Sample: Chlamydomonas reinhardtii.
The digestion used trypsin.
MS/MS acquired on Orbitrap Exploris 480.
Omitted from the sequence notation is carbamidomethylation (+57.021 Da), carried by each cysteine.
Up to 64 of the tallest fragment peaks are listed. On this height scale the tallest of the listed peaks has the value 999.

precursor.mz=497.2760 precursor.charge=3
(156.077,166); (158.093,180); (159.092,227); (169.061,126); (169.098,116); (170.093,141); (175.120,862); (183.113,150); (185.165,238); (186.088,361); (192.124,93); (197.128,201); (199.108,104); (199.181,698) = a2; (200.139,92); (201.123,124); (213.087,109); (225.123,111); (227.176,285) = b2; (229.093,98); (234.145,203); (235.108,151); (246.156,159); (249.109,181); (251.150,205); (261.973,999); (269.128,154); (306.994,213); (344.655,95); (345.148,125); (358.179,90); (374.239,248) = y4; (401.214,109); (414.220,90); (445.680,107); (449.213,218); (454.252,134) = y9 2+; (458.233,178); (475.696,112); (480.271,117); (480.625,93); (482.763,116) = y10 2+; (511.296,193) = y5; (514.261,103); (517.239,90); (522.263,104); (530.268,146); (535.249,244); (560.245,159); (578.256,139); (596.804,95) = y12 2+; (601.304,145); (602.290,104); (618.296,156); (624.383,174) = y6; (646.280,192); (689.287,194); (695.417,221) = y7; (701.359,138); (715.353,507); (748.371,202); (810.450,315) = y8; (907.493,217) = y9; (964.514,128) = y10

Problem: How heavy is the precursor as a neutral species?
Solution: 1488.806 Da, i.e. (m/z − 1.00728) × 3.

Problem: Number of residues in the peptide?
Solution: Residues: 15.

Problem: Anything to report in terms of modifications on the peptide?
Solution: Yes, it is modified: deamidation on N8.

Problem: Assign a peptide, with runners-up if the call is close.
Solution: LLANNGPN[Deamidated]ALHGGLK - 0.99

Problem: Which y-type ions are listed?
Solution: y4, y5, y6, y7, y8, y9, y10 and y12.